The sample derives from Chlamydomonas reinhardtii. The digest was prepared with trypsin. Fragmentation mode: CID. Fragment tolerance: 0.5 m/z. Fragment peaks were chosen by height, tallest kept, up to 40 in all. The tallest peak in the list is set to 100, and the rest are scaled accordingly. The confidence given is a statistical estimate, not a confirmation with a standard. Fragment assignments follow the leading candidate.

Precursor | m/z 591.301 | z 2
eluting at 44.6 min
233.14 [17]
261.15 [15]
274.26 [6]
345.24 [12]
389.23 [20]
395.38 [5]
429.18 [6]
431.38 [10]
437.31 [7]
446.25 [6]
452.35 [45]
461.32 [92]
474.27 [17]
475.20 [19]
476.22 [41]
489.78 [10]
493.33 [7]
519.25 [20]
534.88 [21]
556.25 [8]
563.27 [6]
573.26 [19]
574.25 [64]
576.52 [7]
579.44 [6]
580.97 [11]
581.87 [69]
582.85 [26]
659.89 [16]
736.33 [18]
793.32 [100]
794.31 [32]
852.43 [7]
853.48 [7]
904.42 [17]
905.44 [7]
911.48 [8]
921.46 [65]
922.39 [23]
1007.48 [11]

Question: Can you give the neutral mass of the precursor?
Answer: 1180.587 Da; that is (m/z − 1.00728) times 2.

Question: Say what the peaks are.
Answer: a2 233.14 | b2 261.15 | y2 274.26 | y3 345.24 | b3 389.23 | b4-NH3 429.18 | b4 446.25 | y8-H2O 2+ 452.35 | y8 2+ 461.32 | y4 474.27 | y9 2+ 534.88 | precursor-H2O 2+ 581.87 | y6 736.33 | y7 793.32 | y7 13C 794.31 | y8-NH3 904.42 | y8-NH3 13C 905.44 | y8 921.46 | y8 13C 922.39 | b9 1007.48

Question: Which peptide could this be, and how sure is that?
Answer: LFQGFDEAVR
Match probability: 99%
Other possibilities: nothing close

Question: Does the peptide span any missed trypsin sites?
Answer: None were missed.